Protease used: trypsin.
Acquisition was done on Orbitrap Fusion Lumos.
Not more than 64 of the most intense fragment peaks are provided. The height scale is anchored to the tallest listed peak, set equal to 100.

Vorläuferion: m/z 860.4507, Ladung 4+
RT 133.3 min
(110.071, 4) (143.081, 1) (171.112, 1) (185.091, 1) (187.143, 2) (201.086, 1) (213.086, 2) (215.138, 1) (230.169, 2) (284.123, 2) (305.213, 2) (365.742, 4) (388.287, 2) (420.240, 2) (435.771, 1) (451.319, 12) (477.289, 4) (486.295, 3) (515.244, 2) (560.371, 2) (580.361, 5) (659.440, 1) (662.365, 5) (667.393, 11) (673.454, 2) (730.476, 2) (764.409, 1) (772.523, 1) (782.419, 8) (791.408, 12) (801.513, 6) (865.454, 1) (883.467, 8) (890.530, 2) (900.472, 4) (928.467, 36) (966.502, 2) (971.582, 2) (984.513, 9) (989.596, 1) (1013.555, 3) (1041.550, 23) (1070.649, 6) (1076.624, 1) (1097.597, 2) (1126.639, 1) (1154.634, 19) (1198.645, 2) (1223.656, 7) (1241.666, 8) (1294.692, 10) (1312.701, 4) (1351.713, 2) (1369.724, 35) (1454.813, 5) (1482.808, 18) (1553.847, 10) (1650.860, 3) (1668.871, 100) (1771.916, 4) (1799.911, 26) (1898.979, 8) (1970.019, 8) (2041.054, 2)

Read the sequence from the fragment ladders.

Precursor m/z = 860.4507, charge = 4+, neutral mass = 3437.774 Da.

y ladder as read from the C-terminus, with water plus a proton (19.018) as the base:
y1 451.319: +432.301 = K(+304.21)
y2 580.361: +129.042 = E
y3 667.393: +87.032 = S
y4 782.419: +115.026 = D
y5 883.467: +101.048 = T
y6 984.513: +101.046 = T
y7 1097.597: +113.084 = L/I
y8 1198.645: +101.048 = T
Delta mass, final y ion to intact peptide (MH+): 2240.14 = an open gap

Here is the b series, read from the N-terminus and starting from a proton (1.007):
b1 420.240: +419.233 = D with the terminal +304.21
b3 662.365: +242.125 = possibly E + L/I
b4 791.408: +129.043 = E
b5 928.467: +137.059 = H
b6 1041.550: +113.083 = L/I
b7 1154.634: +113.084 = L/I
b8 1241.666: +87.032 = S
b9 1312.701: +71.035 = A
b10 1369.724: +57.023 = G
b11 1482.808: +113.084 = L/I
b12 1553.847: +71.039 = A
b13 1668.871: +115.024 = D
b14 1799.911: +131.040 = M
b15 1898.979: +99.068 = V
b16 1970.019: +71.040 = A
b17 2041.054: +71.035 = A

Across the two ladders, b 2041.054 to the complement of y 1198.645: 200.09 = possibly A + E

Reading, N- to C-terminus: [TMTpro]-D(242.125 Da)EHLLSAGLADMVAA(200.09 Da)TLTTDSEK[TMTpro] (unresolved stretches are given as masses). Leu and Ile weigh the same, so both are written L.

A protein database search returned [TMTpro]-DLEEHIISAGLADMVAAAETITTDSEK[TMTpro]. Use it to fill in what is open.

LE accounts for the 242.125 gap (calc. 242.127).
AE accounts for the 200.09 gap (calc. 200.080).
Calculated mass 3437.773 Da; observed 3437.774 Da.

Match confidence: 99%
Peak annotations:
ion	m/z
imm(H)	110.071
internal AA	143.081
internal GL	171.112
internal TI-CO	187.143
internal AE	201.086
internal TI	215.138
cleaved tag	305.213
b1	420.240
y1	451.319
y2	580.361
b3	662.365
y3	667.393
y4-H2O	764.409
y4	782.419
b4	791.408
y5-H2O	865.454
y5	883.467
a5	900.472
b5	928.467
y6-H2O	966.502
y6	984.513
a6	1013.555
b6	1041.550
y7	1097.597
a7	1126.639
b7	1154.634
y8	1198.645
b8-H2O	1223.656
b8	1241.666
b9-H2O	1294.692
b9	1312.701
b10-H2O	1351.713
b10	1369.724
a11	1454.813
b11	1482.808
b12	1553.847
b13-H2O	1650.860
b13	1668.871
a14	1771.916
b14	1799.911
b15	1898.979
b16	1970.019
b17	2041.054